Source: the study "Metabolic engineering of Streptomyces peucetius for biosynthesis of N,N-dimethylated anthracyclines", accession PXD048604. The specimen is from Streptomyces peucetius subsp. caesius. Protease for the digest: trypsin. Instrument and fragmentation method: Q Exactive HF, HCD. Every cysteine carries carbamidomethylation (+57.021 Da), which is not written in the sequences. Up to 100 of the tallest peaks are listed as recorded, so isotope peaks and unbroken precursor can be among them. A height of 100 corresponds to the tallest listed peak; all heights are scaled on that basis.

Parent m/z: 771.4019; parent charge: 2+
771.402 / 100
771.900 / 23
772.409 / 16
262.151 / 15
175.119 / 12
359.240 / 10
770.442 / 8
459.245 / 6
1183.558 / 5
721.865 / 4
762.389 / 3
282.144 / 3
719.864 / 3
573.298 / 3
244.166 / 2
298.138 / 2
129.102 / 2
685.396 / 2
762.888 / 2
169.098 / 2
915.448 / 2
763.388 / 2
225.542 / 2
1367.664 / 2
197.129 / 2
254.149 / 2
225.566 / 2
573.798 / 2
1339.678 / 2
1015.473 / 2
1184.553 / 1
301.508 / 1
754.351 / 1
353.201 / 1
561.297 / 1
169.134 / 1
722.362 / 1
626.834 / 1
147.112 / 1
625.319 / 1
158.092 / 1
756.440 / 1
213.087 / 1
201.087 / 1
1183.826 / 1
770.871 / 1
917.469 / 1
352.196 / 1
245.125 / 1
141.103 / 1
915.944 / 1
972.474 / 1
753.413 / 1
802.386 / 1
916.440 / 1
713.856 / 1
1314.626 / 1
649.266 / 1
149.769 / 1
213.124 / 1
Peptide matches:
* VPAELDAERSDALR - 99%
Molecular formula: C64H108N20O24 | Cleavages seen: 7 of 13 | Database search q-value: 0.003 | Source protein: Sugar-binding domain-containing protein (OGH68_05990, A0ABY6IHC4) | Location: 56-69 | Order taken from the database: A3-E4, L5-D6, A7-R9, S10-D11, A12-L13
Ions assigned:
141.103	internal-PA-CO
158.092	y1-NH3
169.098	internal-PA
169.134	a2
175.119	y1
197.129	b2
201.087	internal-AE
298.138	internal-PAE
359.240	y3
459.245	y8^2
561.297	y5
573.298	y10^2
573.798	y10^2 M+1
625.319	b6
721.865	y13^2
722.362	y13^2 M+1
762.389	p-H2O^2
762.888	p-H2O^2 M+1
763.388	p-H2O^2 M+2
771.402	p^2
771.900	p^2 M+1
917.469	y8
1015.473	y9-NH3
1183.558	b11
1184.553	b11 M+1
1339.678	a13
1367.664	b13